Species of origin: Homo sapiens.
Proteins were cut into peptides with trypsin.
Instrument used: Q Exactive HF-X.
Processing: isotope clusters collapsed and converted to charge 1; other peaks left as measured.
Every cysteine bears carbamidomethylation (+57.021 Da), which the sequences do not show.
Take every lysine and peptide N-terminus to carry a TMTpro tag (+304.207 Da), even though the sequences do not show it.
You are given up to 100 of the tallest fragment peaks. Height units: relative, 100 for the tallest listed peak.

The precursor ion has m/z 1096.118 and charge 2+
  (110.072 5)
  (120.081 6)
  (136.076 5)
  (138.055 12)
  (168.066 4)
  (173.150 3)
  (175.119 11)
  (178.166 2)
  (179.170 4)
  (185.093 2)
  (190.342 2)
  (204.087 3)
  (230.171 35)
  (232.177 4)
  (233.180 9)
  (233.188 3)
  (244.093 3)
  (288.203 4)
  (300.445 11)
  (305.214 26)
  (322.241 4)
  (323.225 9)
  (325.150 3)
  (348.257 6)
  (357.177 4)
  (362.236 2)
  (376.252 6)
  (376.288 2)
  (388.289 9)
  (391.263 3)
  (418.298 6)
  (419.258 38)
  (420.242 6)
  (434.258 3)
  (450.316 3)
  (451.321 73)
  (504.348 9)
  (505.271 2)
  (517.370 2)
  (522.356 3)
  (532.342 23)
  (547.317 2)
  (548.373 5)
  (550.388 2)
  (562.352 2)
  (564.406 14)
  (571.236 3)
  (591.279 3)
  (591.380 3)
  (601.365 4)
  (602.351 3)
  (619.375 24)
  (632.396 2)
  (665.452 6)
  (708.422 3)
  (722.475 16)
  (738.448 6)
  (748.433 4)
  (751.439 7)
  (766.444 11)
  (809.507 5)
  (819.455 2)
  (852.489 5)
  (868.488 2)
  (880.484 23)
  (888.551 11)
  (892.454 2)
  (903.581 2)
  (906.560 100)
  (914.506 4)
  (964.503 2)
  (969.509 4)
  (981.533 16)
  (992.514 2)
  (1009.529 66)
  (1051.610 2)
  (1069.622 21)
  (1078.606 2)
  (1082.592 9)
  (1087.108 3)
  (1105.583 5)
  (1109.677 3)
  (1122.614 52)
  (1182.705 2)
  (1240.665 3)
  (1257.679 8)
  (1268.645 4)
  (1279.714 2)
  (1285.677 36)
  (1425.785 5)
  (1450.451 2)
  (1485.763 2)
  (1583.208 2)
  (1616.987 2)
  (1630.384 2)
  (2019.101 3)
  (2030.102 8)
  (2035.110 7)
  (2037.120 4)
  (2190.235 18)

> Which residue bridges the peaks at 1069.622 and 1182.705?
The gap comes to 113.083. The residue that fits is leucine or isoleucine (L/I), residue mass 113.084.

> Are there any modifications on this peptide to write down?
No, none to report.

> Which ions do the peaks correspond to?
451.321 → y1
564.406 → y2
665.452 → y3
722.475 → y4
809.507 → y5
906.560 → y6
1069.622 → y7
1182.705 → y8
1425.785 → y10
419.258 → b1
532.342 → b2
619.375 → b3
766.444 → b4
880.484 → b5
1009.529 → b6
1122.614 → b7
1285.677 → b8
888.551 → y6-H2O
1051.610 → y7-H2O
601.365 → b3-H2O
602.351 → b3-NH3
748.433 → b4-H2O
1105.583 → b7-NH3
1268.645 → b8-NH3
391.263 → a1
504.348 → a2
591.380 → a3
738.448 → a4
852.489 → a5
981.533 → a6
1257.679 → a8
1087.108 → parent-H2O²⁺
185.093 → internal PS
244.093 → internal NE
357.177 → internal NEL
120.081 → imm(F)
136.076 → imm(Y)
305.214 → cleaved tag

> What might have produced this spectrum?
NLSFNELYPSGTLK [99%]

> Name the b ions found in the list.
b1, b2, b3, b4, b5, b6, b7 and b8.